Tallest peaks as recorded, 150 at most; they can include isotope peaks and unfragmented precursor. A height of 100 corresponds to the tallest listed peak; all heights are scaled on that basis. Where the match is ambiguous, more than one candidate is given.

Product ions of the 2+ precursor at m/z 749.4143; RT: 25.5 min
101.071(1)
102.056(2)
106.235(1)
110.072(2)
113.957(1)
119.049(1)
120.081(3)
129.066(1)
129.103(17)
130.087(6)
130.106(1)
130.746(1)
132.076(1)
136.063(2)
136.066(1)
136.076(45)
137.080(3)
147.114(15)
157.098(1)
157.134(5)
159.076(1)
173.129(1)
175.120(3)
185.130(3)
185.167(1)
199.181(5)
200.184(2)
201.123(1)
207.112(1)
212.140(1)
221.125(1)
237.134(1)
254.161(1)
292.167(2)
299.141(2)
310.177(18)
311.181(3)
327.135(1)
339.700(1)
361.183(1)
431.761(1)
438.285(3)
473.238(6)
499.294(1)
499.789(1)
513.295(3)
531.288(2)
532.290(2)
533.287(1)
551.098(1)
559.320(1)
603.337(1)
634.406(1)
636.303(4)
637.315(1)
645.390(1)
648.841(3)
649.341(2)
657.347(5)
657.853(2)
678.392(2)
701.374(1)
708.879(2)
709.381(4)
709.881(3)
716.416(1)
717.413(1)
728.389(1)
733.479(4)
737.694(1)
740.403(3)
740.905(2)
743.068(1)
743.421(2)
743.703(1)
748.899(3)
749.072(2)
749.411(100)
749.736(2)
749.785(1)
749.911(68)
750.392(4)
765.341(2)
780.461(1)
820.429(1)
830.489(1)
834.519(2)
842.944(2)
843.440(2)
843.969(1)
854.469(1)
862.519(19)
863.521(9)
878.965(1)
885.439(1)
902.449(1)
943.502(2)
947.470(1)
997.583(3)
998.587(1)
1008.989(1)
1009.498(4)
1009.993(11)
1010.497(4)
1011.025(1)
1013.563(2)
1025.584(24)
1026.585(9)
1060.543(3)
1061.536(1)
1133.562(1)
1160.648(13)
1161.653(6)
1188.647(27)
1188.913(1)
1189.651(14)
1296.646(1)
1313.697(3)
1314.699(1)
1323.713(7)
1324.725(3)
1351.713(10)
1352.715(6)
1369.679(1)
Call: ALPRPVVEYYYK
Reliability: very high
PTMs: none
Molecular formula: C73H108N16O18
Precursor mass error: +7.5 ppm
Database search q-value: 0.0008
Neutral mass: 1496.814 Da
Cleavage: one end was not made by the enzyme
Residues the ladder does not order: A1-L2, P3-R4, P5-V6
Matched peaks:
102.056	Imm-E
129.103	y1-H2O
130.087	y1-NH3
130.106	y1-H2O isotope
136.076	Imm-Y
137.080	Imm-Y isotope
147.114	y1
157.134	a2
185.130	b2
254.161	internal-PR
292.167	y2-H2O
299.141	internal-YY-CO
310.177	y2
311.181	y2 isotope
327.135	internal-YY
431.761	b8++
438.285	b4
473.238	y3
513.295	b9++
634.406	b6
636.303	y4
648.841	y10-NH3++
649.341	y10-NH3++ isotope
657.347	y10++
657.853	y10++ isotope
678.392	internal-PRPVVE
733.479	b7
740.403	parent-H2O++
740.905	parent-H2O++ isotope
749.411	parent++
749.911	parent++ isotope
765.341	y5
834.519	a8
862.519	b8
863.521	b8 isotope
997.583	a9
998.587	a9 isotope
1025.584	b9
1026.585	b9 isotope
1060.543	y8
1160.648	a10
1161.653	a10 isotope
1188.647	b10
1189.651	b10 isotope
1313.697	y10
1314.699	y10 isotope
1323.713	a11
1324.725	a11 isotope
1351.713	b11
1352.715	b11 isotope

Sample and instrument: Taxonomy: Desulfofundulus sp. TPOSR. Cleaved with trypsin. Acquisition details: instrument Orbitrap Exploris 480, fragmentation HCD.